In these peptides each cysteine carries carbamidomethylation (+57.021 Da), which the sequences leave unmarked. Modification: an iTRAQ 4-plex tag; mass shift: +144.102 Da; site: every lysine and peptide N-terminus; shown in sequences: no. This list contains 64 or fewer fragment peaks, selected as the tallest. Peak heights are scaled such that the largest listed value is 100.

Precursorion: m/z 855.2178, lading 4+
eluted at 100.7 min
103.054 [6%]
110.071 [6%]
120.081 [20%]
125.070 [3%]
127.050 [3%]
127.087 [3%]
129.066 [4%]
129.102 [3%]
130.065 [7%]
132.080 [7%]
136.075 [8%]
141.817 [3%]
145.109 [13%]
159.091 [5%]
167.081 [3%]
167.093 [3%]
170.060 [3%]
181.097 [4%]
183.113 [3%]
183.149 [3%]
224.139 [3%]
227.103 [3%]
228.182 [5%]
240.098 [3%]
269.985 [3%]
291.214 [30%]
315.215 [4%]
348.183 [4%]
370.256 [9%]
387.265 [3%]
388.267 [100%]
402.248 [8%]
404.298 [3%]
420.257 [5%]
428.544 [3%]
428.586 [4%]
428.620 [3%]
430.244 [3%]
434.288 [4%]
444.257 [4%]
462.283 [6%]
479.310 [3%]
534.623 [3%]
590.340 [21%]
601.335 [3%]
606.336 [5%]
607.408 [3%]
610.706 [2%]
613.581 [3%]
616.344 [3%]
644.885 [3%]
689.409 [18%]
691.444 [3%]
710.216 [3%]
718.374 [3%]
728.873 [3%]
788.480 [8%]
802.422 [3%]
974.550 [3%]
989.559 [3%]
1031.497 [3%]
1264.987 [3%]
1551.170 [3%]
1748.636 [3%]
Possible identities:
#1 GLFQVVSGGMVLQLQQGDQVWVEKDPK	90%
Monoisotopic mass: 3416.8492 Da
Error: -2.1 ppm
Explained intensity: 60%
Backbone bonds with an ion: 8 of 26
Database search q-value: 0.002
Protein match: Complement C1q subcomponent subunit A (C1QA, P02745)
Species: Homo sapiens
Neutral mass: 3416.842 Da
Labelled peaks:
120.081  F immonium
145.109  intact tag
159.091  W immonium
291.214  y1
315.215  b2
370.256  y2-H2O
388.267  y2
402.248  EK internal
434.288  a3
444.257  y5-NH3++
462.283  b3
590.340  b4
616.344  VEKD internal
689.409  b5
788.480  b6
989.559  b9

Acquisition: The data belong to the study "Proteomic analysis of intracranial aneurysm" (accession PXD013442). Species sampled: Homo sapiens. Sample details: material: brain vessel tissue; groups in itraq mix: control and three intracranial aneurysm subgroups (pooled). The proteins had been digested by trypsin. Instrument: LTQ Orbitrap (fragmentation by HCD).